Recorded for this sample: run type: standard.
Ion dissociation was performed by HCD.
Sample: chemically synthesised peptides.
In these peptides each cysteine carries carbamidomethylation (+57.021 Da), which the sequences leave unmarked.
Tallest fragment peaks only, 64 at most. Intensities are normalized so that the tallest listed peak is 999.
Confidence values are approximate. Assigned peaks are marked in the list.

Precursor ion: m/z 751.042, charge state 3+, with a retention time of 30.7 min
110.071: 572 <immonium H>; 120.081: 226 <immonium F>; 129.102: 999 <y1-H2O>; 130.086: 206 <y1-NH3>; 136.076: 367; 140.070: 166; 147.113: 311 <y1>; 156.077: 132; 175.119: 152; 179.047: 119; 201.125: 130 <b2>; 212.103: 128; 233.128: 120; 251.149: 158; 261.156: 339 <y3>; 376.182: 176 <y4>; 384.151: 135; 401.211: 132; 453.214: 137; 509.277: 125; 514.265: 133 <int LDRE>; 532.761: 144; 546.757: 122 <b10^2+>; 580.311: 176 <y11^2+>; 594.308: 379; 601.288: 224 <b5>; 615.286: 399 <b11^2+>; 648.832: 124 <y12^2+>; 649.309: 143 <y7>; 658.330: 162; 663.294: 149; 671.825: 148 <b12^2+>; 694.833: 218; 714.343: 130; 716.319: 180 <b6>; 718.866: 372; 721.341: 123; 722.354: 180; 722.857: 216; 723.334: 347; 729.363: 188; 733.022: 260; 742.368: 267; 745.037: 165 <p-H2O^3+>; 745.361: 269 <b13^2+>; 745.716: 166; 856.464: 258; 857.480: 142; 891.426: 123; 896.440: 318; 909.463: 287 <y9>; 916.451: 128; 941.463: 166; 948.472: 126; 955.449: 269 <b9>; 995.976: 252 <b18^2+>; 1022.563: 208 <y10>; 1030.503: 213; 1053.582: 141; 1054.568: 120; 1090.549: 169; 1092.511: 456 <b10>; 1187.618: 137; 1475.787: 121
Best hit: SLDREDAPAHHLFLTATDGGK
Est. probability: 99%
Next best: none in contention
PTMs: none; Formula: C97H151N29O33; Cleavages seen: 12 of 20